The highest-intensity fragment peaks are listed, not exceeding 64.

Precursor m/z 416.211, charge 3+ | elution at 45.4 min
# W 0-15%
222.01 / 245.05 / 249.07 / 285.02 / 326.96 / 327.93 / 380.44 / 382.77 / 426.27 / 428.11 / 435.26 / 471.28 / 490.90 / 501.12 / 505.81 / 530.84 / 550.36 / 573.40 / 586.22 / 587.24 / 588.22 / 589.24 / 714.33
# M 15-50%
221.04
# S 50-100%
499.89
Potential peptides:
1. TFGSTGRGVVHE: very strong
Modified residues: none
Monoisotopic mass: 1245.6102 Da
Protein: Methionine aminopeptidase 2 (fma2, O60085)
Species: Schizosaccharomyces pombe
Neutral mass: 1245.611 Da
Peak identities:
m/z 221.04: a2
m/z 249.07: b2
m/z 471.28: y9^2+
m/z 490.90: y10-H2O^2+
m/z 499.89: y10^2+
m/z 573.40: y11^2+

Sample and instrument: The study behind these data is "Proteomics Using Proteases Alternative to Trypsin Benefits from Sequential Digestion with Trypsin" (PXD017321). The sample under study is from Schizosaccharomyces pombe OY26. Measured on LTQ Orbitrap Elite (CID). Fragments were measured at unit resolution, so match them within 0.5 m/z.